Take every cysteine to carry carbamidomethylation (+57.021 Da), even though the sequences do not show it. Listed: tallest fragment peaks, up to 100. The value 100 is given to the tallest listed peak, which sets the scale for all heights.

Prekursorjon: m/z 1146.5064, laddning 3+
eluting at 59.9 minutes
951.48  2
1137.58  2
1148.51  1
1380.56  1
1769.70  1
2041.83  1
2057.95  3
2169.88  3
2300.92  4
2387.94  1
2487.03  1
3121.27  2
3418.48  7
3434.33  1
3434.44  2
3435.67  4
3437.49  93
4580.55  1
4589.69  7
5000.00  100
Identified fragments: y9 = 951.48, y11 = 1137.58, b12 = 1380.56, b16 = 1769.70, b19 = 2041.83, y20 = 2057.95, b20 = 2169.88, b21 = 2300.92, b22 = 2387.94, b23 = 2487.03, b29 = 3121.27, prec = 3437.49
Interpretation: KGDNEDYDSEQVSSQSSGQQMSVDDFTGVGIK - 90%
PTMs: none
Precursor error: +3.6 ppm
Bond coverage: 8 of 31
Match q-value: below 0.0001
Measured neutral mass: 3436.497 Da

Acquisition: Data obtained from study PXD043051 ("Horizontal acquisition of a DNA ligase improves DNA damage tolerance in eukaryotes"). The sample under study is from Adineta vaga. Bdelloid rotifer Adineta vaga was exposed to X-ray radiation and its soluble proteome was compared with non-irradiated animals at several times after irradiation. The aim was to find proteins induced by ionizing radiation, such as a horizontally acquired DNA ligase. Sample details: material: whole animal soluble protein extract. Digestion protease: trypsin. The instrument used was timsTOF Pro.